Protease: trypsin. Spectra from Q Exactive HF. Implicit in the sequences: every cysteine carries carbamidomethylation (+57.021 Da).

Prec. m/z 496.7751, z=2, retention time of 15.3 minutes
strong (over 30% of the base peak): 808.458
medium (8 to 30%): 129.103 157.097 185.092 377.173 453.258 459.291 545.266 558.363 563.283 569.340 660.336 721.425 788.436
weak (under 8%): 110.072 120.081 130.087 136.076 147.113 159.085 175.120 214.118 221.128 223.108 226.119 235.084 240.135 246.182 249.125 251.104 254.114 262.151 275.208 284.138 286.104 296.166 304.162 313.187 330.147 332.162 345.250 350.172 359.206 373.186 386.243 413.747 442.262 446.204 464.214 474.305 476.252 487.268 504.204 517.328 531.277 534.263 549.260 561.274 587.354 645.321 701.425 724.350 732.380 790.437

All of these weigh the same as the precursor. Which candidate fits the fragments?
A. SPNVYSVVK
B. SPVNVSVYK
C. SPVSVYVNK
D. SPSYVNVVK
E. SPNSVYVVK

Answer: D
The matched b and y ions number 7 for A, 4 for B, 6 for C, 9 for D and 6 for E.

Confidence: 99%
Ion assignments: 147.11 (y1) | 246.18 (y2) | 345.25 (y3) | 459.29 (y4) | 558.36 (y5) | 721.43 (y6) | 808.46 (y7) | 453.26 (y8²⁺) | 185.09 (b2) | 129.10 (y1-H2O) | 130.09 (y1-NH3) | 442.26 (y4-NH3) | 254.11 (b3-H2O) | 157.10 (a2) | 214.12 (int. VN) | 223.11 (int. SY-CO) | 251.10 (int. SY) | 313.19 (int. VNV) | 332.16 (int. SYV-H2O) | 350.17 (int. SYV) | 464.21 (int. SYVN) | 476.25 (int. YVNV) | 660.34 (int. PSYVNV) | 136.08 (Imm-Y)